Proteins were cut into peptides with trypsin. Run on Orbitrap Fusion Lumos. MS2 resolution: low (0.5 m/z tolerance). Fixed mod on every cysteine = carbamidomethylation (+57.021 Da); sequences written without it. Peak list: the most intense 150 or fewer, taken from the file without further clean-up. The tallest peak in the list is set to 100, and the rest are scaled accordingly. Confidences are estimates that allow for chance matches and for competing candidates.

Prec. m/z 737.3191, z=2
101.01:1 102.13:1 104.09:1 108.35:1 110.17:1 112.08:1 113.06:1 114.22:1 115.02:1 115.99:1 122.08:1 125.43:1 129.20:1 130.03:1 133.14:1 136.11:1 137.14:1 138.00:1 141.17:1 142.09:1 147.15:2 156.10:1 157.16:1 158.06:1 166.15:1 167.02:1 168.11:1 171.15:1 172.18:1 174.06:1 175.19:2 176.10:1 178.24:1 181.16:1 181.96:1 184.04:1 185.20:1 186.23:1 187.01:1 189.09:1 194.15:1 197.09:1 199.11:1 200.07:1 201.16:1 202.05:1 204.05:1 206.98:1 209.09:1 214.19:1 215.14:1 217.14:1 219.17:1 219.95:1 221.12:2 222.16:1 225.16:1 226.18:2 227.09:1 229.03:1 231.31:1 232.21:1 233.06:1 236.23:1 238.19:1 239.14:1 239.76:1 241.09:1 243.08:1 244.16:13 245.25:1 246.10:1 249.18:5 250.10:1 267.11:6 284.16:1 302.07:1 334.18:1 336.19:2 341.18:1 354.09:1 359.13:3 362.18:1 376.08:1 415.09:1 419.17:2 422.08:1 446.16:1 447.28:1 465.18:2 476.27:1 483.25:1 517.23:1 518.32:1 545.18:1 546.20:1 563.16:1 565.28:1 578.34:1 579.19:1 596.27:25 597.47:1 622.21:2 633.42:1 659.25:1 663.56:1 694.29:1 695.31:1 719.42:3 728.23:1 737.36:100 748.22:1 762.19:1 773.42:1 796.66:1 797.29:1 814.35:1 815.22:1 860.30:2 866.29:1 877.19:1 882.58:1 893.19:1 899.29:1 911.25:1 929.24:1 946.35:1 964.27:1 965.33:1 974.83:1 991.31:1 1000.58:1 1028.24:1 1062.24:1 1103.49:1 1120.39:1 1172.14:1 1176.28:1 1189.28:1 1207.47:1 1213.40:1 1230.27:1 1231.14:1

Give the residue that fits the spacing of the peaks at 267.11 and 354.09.
The two peaks differ by 86.98; this matches serine (S), residue mass 87.03.

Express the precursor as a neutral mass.
Evaluating 2 × (m/z − 1.00728) gives 1472.624 Da.

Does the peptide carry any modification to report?
None.

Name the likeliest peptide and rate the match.
EHSEMSNNVSDPK - near certain

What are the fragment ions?
596.27 b5-H2O, 244.16 y2, 267.11 b2, 249.18 b2-H2O, 359.13 y3, 465.18 b4-H2O, 226.18 y2-H2O, 860.30 y8, 147.15 y1, 336.19 b3-H2O, 446.16 y4, 110.17 immonium H, 239.14 a2, 354.09 b3, 659.25 y6, 341.18 y3-H2O, 483.25 b4, 597.47 b5-H2O 13C, 1207.47 y11, 545.18 y5, 773.42 y7

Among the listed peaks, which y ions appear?
y1, y2, y3, y4, y5, y6, y7, y8 and y11.